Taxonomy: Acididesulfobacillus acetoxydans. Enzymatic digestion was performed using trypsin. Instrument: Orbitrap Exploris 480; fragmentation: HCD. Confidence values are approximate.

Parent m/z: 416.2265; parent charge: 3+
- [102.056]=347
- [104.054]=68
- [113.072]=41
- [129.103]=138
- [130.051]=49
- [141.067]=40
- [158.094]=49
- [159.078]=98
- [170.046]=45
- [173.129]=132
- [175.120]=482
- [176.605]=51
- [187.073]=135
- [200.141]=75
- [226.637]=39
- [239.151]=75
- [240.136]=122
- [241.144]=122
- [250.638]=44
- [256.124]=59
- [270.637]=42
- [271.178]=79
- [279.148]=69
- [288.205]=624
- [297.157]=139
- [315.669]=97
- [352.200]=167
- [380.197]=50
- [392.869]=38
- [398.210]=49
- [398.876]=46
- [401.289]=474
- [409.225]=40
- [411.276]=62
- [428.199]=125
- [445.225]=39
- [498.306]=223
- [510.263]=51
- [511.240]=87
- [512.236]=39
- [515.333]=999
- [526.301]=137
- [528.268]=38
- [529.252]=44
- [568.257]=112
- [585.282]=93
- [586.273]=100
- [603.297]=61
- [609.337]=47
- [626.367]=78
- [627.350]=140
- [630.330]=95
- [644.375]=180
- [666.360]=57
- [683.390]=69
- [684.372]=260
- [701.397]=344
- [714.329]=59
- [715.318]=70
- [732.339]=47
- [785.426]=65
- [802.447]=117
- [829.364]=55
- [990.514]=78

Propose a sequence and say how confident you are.
QKGMTGENLLR
Certainty: 99%

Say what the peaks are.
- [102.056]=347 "immonium E"
- [104.054]=68 "immonium M"
- [113.072]=41 "n/a"
- [129.103]=138 "n/a"
- [130.051]=49 "n/a"
- [141.067]=40 "internal TG-H2O"
- [158.094]=49 "y1-NH3"
- [159.078]=98 "internal TG"
- [170.046]=45 "n/a"
- [173.129]=132 "n/a"
- [175.120]=482 "y1"
- [176.605]=51 "n/a"
- [187.073]=135 "internal GE"
- [200.141]=75 "n/a"
- [226.637]=39 "n/a"
- [239.151]=75 "b2-H2O"
- [240.136]=122 "b2-NH3"
- [241.144]=122 "n/a"
- [250.638]=44 "n/a"
- [256.124]=59 "n/a"
- [270.637]=42 "n/a"
- [271.178]=79 "y2-NH3"
- [279.148]=69 "n/a"
- [288.205]=624 "y2"
- [297.157]=139 "b3-NH3"
- [315.669]=97 "n/a"
- [352.200]=167 "n/a"
- [380.197]=50 "n/a"
- [392.869]=38 "n/a"
- [398.210]=49 "n/a"
- [398.876]=46 "n/a"
- [401.289]=474 "y3"
- [409.225]=40 "n/a"
- [411.276]=62 "n/a"
- [428.199]=125 "b4-NH3"
- [445.225]=39 "b4"
- [498.306]=223 "y4-NH3"
- [510.263]=51 "n/a"
- [511.240]=87 "n/a"
- [512.236]=39 "n/a"
- [515.333]=999 "y4"
- [526.301]=137 "n/a"
- [528.268]=38 "b5-H2O"
- [529.252]=44 "b5-NH3"
- [568.257]=112 "n/a"
- [585.282]=93 "b6-H2O"
- [586.273]=100 "b6-NH3"
- [603.297]=61 "b6"
- [609.337]=47 "n/a"
- [626.367]=78 "y5-H2O"
- [627.350]=140 "y5-NH3"
- [630.330]=95 "n/a"
- [644.375]=180 "y5"
- [666.360]=57 "n/a"
- [683.390]=69 "y6-H2O"
- [684.372]=260 "y6-NH3"
- [701.397]=344 "y6"
- [714.329]=59 "b7-H2O"
- [715.318]=70 "b7-NH3"
- [732.339]=47 "b7"
- [785.426]=65 "y7-NH3"
- [802.447]=117 "y7"
- [829.364]=55 "n/a"
- [990.514]=78 "y9"

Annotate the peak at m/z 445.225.
The ion b4 accounts for m/z 445.225: the first 4 residues (QKGM), charge 1+.

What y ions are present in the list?
y1, y2, y3, y4, y5, y6, y7 and y9.

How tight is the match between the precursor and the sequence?
Theory gives m/z 416.2239; the error is then +6.2 ppm.